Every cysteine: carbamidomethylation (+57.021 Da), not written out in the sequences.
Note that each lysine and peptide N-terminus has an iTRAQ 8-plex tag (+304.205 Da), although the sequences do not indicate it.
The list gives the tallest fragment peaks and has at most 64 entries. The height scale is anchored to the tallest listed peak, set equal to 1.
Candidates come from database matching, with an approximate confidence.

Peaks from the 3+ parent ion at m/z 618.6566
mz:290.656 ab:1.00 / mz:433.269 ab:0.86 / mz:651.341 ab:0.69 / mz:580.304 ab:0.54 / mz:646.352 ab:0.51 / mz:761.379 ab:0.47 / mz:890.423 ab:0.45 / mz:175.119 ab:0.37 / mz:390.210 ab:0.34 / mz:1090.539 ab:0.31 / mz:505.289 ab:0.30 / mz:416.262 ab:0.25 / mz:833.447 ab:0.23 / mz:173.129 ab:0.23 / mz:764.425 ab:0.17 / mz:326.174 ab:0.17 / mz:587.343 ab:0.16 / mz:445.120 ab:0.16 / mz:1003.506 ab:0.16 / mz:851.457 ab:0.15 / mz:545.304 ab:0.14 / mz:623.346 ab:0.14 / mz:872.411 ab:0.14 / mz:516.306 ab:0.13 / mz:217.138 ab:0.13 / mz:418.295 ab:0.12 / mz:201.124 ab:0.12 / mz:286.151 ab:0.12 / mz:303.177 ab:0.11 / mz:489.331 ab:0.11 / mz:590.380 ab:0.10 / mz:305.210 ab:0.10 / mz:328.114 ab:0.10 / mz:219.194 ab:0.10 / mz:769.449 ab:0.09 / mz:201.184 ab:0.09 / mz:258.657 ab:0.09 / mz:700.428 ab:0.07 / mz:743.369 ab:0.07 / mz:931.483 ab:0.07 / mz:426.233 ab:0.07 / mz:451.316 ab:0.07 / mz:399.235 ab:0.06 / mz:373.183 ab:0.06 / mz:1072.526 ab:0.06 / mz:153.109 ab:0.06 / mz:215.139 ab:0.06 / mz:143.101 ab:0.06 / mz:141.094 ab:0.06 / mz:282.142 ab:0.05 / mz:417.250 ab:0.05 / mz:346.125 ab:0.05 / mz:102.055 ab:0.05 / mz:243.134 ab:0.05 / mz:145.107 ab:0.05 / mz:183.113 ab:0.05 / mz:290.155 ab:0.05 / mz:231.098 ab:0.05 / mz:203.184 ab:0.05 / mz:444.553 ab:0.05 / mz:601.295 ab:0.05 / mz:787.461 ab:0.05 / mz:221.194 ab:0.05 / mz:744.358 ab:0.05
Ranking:
1. QM[Oxidation]ALSLEDTELQR | confident
Mods: oxidation on M2
Calculated mass: 1852.9507 Da
Precursor mass error: -1.5 ppm
Cleavages seen: 12 of 12
Protein match: Rhotekin (Rtkn, Q6V7V2)
Precursor neutral mass: 1852.948 Da
Order not shown by the fragments: none
Peak identities:
- E immonium, 102.055
- int. LS-CO, 173.129
- y1, 175.119
- int. LS-H2O, 183.113
- int. LS, 201.124
- int. LE-CO, 215.139
- int. TE, 231.098
- int. LE, 243.134
- y2-NH3, 286.151
- y2, 303.177
- tag ion, 305.210
- int. EDT-H2O, 328.114
- int. EDT, 346.125
- y3-NH3, 399.235
- y3, 416.262
- b1, 433.269
- b2-CH4SO, 516.306
- y4, 545.304
- b2, 580.304
- b3-CH4SO, 587.343
- a3, 623.346
- y5, 646.352
- b3, 651.341
- b4-CH4SO, 700.428
- y6-H2O, 743.369
- y6-NH3, 744.358
- y6, 761.379
- b4, 764.425
- b5-CH4SO, 787.461
- b5-H2O, 833.447
- b5, 851.457
- y7-H2O, 872.411
- y7, 890.423
- y8, 1003.506
- y9-H2O, 1072.526
- y9, 1090.539

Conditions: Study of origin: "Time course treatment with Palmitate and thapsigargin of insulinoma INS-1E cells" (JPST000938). Taxonomy: Rattus rattus. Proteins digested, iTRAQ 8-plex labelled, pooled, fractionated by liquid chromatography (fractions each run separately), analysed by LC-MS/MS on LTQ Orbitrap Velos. Recorded for this sample: material: INS-1E insulinoma cells; strain: INS-1E. The proteins underwent trypsin digestion. Instrument and fragmentation method: LTQ Orbitrap Velos, HCD.